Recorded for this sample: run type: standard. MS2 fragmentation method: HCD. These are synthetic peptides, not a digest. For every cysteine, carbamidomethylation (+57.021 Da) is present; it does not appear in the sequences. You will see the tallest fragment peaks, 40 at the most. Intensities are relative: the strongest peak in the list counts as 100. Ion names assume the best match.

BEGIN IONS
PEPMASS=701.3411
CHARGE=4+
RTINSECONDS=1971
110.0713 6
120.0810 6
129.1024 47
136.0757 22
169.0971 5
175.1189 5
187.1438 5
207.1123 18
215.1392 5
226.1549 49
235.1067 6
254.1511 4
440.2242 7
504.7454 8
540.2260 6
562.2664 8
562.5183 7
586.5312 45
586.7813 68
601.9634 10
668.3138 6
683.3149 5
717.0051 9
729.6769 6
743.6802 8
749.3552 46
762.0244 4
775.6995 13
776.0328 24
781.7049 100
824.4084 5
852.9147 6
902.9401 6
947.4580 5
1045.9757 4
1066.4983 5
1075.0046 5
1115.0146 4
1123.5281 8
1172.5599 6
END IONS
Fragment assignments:
y1	175.1189
y8^2	440.2242
y9^2	504.7454
y10	1123.5281
y10^2	562.2664
y15^3	601.9634
y17^3	683.3149
y18^2	1075.0046
y18^3	717.0051
y19^3	749.3552
y20^3	781.7049
y21^3	824.4084
b2	235.1067
y18-NH3^2	1066.4983
y19-NH3^2	1115.0146
a2	207.1123
int(AP)	169.0971
int(PK)	226.1549
int(PPTED)	540.2260
imm(F)	120.0810
imm(Y)	136.0757
Call: YAPKPPTEDTYLRFDEYGSSGRPR 90%
Calculated mass: 2801.3409 Da; Mass error: -2.0 ppm; Share of listed intensity explained: 55%; Bond coverage: 11 of 23; Precursor neutral mass: 2801.335 Da; Stretches of unproven order: Y1-A2, E8-D9, T10-F14, Y17-P23